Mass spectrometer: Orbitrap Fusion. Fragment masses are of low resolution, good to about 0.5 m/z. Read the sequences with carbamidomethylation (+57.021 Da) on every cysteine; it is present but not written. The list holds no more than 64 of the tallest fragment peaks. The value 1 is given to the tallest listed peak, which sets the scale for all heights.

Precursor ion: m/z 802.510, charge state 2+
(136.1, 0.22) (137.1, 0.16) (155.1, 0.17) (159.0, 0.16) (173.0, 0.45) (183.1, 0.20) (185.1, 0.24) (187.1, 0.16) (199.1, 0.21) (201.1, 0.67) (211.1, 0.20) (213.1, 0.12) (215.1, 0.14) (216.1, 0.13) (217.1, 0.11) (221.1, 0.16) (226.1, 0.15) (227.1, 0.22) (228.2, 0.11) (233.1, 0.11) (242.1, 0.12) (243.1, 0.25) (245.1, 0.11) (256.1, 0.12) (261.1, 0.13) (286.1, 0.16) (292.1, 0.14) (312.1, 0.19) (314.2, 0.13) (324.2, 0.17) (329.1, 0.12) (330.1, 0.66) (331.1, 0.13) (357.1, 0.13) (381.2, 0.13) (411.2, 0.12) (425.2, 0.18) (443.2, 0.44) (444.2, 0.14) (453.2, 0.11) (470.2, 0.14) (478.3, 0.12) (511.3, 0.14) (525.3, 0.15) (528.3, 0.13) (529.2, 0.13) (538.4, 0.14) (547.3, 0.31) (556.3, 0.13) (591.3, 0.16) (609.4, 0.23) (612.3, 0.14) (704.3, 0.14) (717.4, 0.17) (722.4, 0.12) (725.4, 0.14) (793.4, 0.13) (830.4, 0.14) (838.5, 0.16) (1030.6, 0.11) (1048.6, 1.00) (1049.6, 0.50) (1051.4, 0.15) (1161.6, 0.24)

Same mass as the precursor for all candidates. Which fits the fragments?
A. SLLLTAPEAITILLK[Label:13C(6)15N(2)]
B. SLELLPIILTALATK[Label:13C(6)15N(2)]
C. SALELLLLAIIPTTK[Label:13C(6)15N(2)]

Answer: B
Matching the b and y ions to the spectrum gives 6 for A, 13 for B and 4 for C.

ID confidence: almost certain
Assignments: 155.1: y1, 256.1: y2, 511.3: y5, 612.3: y6, 725.4: y7, 838.5: y8, 1048.6: y10, 1161.6: y11, 201.1: b2, 330.1: b3, 443.2: b4, 556.3: b5, 1030.6: y10-H2O, 183.1: b2-H2O, 312.1: b3-H2O, 425.2: b4-H2O, 173.0: a2, 528.3: a5, 793.4: parent-H2O^2, 444.2: b4 13C, 1049.6: y10 13C